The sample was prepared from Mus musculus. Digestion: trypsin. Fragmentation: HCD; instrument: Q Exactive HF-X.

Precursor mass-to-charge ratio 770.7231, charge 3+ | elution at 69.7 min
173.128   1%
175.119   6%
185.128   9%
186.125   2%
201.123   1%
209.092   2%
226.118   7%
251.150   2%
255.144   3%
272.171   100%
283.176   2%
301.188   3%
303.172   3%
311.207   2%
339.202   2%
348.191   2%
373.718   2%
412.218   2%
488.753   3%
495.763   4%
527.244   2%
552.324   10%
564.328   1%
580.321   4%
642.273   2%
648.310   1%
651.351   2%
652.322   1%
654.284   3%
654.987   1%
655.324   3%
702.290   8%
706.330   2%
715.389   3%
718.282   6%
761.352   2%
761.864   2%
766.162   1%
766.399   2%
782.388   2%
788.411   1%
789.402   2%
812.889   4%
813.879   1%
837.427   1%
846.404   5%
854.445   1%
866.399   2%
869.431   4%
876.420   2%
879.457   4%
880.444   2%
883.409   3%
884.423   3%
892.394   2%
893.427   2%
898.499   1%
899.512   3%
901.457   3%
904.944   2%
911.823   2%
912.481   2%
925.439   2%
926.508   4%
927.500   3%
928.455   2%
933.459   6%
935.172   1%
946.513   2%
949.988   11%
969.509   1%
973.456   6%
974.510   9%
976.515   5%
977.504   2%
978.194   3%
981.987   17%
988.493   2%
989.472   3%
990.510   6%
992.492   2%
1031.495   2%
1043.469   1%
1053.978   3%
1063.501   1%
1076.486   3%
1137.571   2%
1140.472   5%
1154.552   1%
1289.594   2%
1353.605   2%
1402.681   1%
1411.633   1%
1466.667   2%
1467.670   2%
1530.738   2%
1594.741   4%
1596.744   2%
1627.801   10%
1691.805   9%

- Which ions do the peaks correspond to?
  y_1 +R 175.119; y_2 +P 272.171; y_5 +NFD 648.310; y_8 +PPM 973.456; y_12++ 706.330; y_14++ +GR 812.889; y_15++ +L 869.431; y_16++ +A 904.944; y_17++ +G 933.459; y_18++ +P 981.987; b_2 +AL 185.128; b_3 +Y 348.191; b_9 899.512; y_2-NH3 255.144; y_15-CH4SO++ 837.427; y_17-CH4SO++ 901.457; y_18-CH4SO++ 949.988; b_17-NH3++ 880.444; internal PGA 226.118; internal PGAL 339.202; internal PGALGR 552.324; internal PPMNFD 702.290

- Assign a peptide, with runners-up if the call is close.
  ALYPGALGRPPPM[+15.9949]PPMNFDPR
Probability: 95%
Close rivals: ALYPGALGRPPPMPPM[+15.9949]NFDPR, 5%
Too few site-determining ions to place the modification firmly.

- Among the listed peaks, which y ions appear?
  y1, y2, y5, y8, y12, y14, y15, y16, y17 and y18.

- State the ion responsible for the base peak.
  It is y_2 at m/z 272.171: the last 2 residues (PR), charge 1+.

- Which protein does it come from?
  Protein PRRC2A (Prrc2a, Q7TSC1), residues 702 to 722.